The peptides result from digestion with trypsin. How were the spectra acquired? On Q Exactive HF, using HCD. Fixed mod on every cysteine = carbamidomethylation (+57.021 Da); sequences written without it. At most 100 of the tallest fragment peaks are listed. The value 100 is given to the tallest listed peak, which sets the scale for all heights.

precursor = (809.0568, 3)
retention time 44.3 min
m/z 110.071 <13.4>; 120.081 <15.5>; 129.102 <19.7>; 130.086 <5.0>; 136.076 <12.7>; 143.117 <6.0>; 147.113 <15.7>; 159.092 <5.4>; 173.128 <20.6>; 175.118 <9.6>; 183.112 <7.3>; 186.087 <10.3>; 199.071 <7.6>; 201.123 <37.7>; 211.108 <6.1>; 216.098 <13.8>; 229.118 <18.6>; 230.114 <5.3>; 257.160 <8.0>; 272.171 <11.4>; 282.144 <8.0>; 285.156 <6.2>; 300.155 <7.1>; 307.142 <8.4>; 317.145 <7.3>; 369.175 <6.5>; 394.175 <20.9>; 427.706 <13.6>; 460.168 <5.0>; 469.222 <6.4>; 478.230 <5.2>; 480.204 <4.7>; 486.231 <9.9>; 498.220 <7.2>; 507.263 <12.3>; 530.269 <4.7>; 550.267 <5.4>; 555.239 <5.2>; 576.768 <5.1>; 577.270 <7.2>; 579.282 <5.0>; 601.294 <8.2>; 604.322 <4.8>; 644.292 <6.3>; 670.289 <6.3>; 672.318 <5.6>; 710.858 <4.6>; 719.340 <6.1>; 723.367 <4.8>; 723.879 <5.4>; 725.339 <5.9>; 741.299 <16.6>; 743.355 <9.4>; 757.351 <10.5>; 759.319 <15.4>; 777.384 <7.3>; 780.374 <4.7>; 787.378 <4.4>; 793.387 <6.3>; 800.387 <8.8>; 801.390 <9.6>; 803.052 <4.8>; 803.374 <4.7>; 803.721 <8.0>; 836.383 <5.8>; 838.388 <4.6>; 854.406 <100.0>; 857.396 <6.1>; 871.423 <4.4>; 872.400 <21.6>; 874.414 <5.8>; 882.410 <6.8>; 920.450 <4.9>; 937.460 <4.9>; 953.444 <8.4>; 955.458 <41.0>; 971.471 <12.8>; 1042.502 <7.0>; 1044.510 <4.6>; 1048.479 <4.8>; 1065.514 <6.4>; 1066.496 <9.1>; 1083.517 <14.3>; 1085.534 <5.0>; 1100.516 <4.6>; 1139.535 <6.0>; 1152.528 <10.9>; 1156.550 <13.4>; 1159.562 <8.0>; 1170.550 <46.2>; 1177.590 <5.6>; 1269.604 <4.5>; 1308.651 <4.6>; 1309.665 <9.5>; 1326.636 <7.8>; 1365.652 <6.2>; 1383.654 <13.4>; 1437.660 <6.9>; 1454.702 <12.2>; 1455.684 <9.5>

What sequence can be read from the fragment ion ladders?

For the precursor at m/z 809.0568 in charge state 3+, the neutral mass is 2424.149 Da.

y-ion ladder, read starting at the C-terminus, from H2O plus a proton (19.018):
y1 147.113: +128.095 = K
y2 307.142: +160.029 = C(+57.02)
y3 394.175: +87.033 = S
y4 507.263: +113.088 = L/I
y6 757.351: +250.088 = a gap, perhaps S + Y
y7 854.406: +97.055 = P
y8 955.458: +101.052 = T
y9 1083.517: +128.059 = Q
y10 1170.550: +87.033 = S
y11 1269.604: +99.054 = V
y12 1326.636: +57.032 = G
y13 1383.654: +57.018 = G
y14 1454.702: +71.048 = A
Last y ion to MH+: 970.45 = an unassigned stretch

b series from the N-terminal end, starting value H+ (1.007):
b2 229.118: +228.111 = a gap, perhaps D + L/I, or E + V, or M + P
b3 300.155: +71.037 = A
b ion 759.319: +459.164 = an unassigned stretch
b ion 872.400: +113.081 = L/I
b ion 971.471: +99.071 = V
b ion 1042.502: +71.031 = A
b ion 1156.550: +114.048 = a mass that would fit N, or G + G

So far the sequence reads [228.111 Da]A[459.164 Da]LVAGGVSQTP[250.088 Da]LSCK, with masses in place of the unread parts. I and L are not distinguished.

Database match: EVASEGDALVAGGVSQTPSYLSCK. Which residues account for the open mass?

228.111 = EV (calculated 228.111)
459.164 = SEGDA (calculated 459.160)
250.088 = SY (calculated 250.095)
Its calculated mass is 2424.148 Da, and the precursor gives 2424.149.

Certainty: 0.99
Fragment matches:
147.11 y1
307.14 y2
394.18 y3
507.26 y4
757.35 y6
854.41 y7
427.71 y7++
955.46 y8
478.23 y8++
1083.52 y9
1170.55 y10
1269.60 y11
1326.64 y12
1383.65 y13
1454.70 y14
777.38 y15++
229.12 b2
300.16 b3
759.32 b8
872.40 b9
971.47 b10
1042.50 b11
1156.55 b13
129.10 y1-H2O
130.09 y1-NH3
836.38 y7-H2O
937.46 y8-H2O
469.22 y8-H2O++
1065.51 y9-H2O
1066.50 y9-NH3
1152.53 y10-H2O
576.77 y10-H2O++
577.27 y10-NH3++
1365.65 y13-H2O
1437.66 y14-NH3
719.34 y14-NH3++
211.11 b2-H2O
282.14 b3-H2O
369.18 b4-H2O
498.22 b5-H2O
555.24 b6-H2O
741.30 b8-H2O
953.44 b10-H2O
201.12 a2
803.05 parent-H2O+++
803.37 parent-NH3+++
186.09 AGG internal
216.10 SQ internal
230.11 QT internal
285.16 VAGG internal
317.15 SQT internal
136.08 immonium Y